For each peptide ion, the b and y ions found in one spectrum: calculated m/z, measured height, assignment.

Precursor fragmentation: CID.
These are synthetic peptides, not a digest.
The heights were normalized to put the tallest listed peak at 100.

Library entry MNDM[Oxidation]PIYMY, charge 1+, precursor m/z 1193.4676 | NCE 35
361.118	2	b(3)+
476.185	2	y(3)+
508.153	6	b(4)+
589.269	1	y(4)+
605.206	1	b(5)+
686.322	37	y(5)+
718.290	17	b(6)+
833.357	14	y(6)+
881.353	34	b(7)+
948.384	31	y(7)+
1012.394	100	b(8)+
1062.427	1	y(8)+

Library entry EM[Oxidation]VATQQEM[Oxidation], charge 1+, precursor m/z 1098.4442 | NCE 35
376.154	2	b(3)+
423.154	37	y(3)+
447.191	5	b(4)+
548.238	4	b(5)+
551.213	36	y(4)+
652.261	100	y(5)+
676.297	26	b(6)+
723.298	62	y(6)+
804.356	53	b(7)+
822.366	48	y(7)+
933.398	72	b(8)+
969.402	2	y(8)+

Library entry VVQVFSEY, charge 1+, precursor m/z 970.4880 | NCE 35
327.203	11	b(3)+
398.156	4	y(3)+
426.271	17	b(4)+
545.224	11	y(4)+
573.340	40	b(5)+
644.293	11	y(5)+
660.372	21	b(6)+
772.351	26	y(6)+
789.414	100	b(7)+

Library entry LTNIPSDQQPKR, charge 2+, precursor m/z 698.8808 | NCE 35
329.182	12	b(3)+
400.267	6	y(3)+
442.266	11	b(4)+
478.251	9	y(8)++
528.325	2	y(4)+
534.793	3	y(9)++
539.319	1	b(5)+
591.815	7	y(10)++
626.351	1	b(6)+
642.339	3	y(11)++
656.384	14	y(5)+
741.378	5	b(7)+
771.411	1	y(6)+
858.443	3	y(7)+
869.436	1	b(8)+
955.496	100	y(8)+
997.495	3	b(9)+
1068.580	3	y(9)+
1182.623	1	y(10)+

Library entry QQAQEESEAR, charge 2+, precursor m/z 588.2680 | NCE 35
175.119	8	y(1)+
246.156	39	y(2)+
257.124	10	b(2)+
328.162	10	b(3)+
360.662	2	y(6)++
375.199	19	y(3)+
424.691	14	y(7)++
456.220	8	b(4)+
460.209	33	y(8)++
462.231	89	y(4)+
524.239	2	y(9)++
591.273	2	y(5)+
714.305	7	b(6)+
720.316	100	y(6)+
801.337	5	b(7)+
848.374	24	y(7)+
919.412	39	y(8)+
930.380	5	b(8)+
1001.417	3	b(9)+

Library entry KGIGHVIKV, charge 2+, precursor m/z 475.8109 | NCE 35
186.124	1	b(2)+
229.670	2	y(4)++
246.181	14	y(2)+
247.148	2	b(5)++
296.682	1	b(6)++
299.208	1	b(3)+
326.711	2	y(6)++
353.224	4	b(7)++
356.229	2	b(4)+
359.265	19	y(3)+
411.763	4	y(8)++
417.271	37	b(8)++
458.334	100	y(4)+
493.288	3	b(5)+
592.357	12	b(6)+
595.393	2	y(5)+
652.414	3	y(6)+
705.441	49	b(7)+
765.498	2	y(7)+
822.520	13	y(8)+
833.536	3	b(8)+

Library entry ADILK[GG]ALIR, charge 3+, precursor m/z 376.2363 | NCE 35
175.119	6	y(1)+
187.071	9	b(2)+
201.147	8	y(3)++
236.666	4	y(4)++
288.203	93	y(2)+
300.155	24	b(3)+
328.192	49	b(5)++
357.735	100	y(5)++
363.711	25	b(6)++
401.287	43	y(3)+
413.239	41	b(4)+
414.277	35	y(6)++
420.253	53	b(7)++
470.819	50	y(7)++
472.324	56	y(4)+
476.795	6	b(8)++
528.332	6	y(8)++
655.377	4	b(5)+
726.414	9	b(6)+
839.499	1	b(7)+

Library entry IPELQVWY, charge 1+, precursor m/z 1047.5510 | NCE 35
340.187	2	b(3)+
368.160	1	y(2)+
453.271	2	b(4)+
581.329	8	b(5)+
595.287	6	y(4)+
680.398	77	b(6)+
866.477	100	b(7)+
934.467	2	y(7)+

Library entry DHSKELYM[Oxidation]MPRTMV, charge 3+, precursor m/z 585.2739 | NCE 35
234.614	3	b(4)++
249.127	2	y(2)+
253.093	27	b(2)+
253.641	4	y(4)++
299.135	1	b(5)++
302.168	6	y(5)++
340.125	3	b(3)+
350.174	2	y(3)+
355.677	3	b(6)++
367.688	4	y(6)++
437.209	7	b(7)++
441.206	13	y(7)++
468.220	9	b(4)+
506.276	7	y(4)+
510.726	6	b(8)++
522.737	9	y(8)++
576.247	41	b(9)++
579.279	9	y(9)++
597.263	2	b(5)+
603.328	81	y(5)+
624.773	1	b(10)++
702.824	3	b(11)++
707.848	13	y(11)++
710.347	7	b(6)+
734.369	38	y(6)+
751.364	100	y(12)++
753.347	14	b(12)++
818.868	22	b(13)++
819.894	31	y(13)++
873.410	6	b(7)+
881.404	23	y(7)+
1044.468	3	y(8)+
1286.594	1	y(10)+

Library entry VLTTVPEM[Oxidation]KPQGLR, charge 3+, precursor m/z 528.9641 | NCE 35
213.160	6	b(2)+
314.207	3	b(3)+
415.255	3	b(4)+
423.237	5	y(7)++
508.278	3	b(9)++
514.324	18	b(5)+
536.284	70	y(9)++
570.336	12	y(5)+
585.819	14	y(10)++
636.342	16	y(11)++
686.866	100	y(12)++
698.431	2	y(6)+
743.408	2	y(13)++

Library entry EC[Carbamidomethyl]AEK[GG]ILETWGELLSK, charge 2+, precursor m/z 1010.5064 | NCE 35
347.229	7	y(3)+
361.118	3	b(3)+
460.313	18	y(4)+
467.256	6	y(8)++
490.160	3	b(4)+
531.777	1	y(9)++
589.356	8	y(5)+
646.377	44	y(6)+
687.822	1	b(10)++
716.332	5	b(11)++
732.298	10	b(5)+
765.930	7	y(12)++
780.854	11	b(12)++
830.451	7	y(13)++
832.456	45	y(7)+
837.396	4	b(13)++
845.382	28	b(6)+
865.970	16	y(14)++
893.938	4	b(14)++
933.504	78	y(8)+
937.454	2	b(15)++
945.985	5	y(15)++
958.466	29	b(7)+
1062.547	71	y(9)+
1087.509	21	b(8)+
1175.631	100	y(10)+
1188.557	17	b(9)+
1288.715	50	y(11)+
1374.636	13	b(10)+
1431.657	5	b(11)+
1530.853	13	y(12)+
1560.700	8	b(12)+
1659.895	4	y(13)+
1673.784	8	b(13)+
1730.932	4	y(14)+
1786.868	9	b(14)+
1873.900	1	b(15)+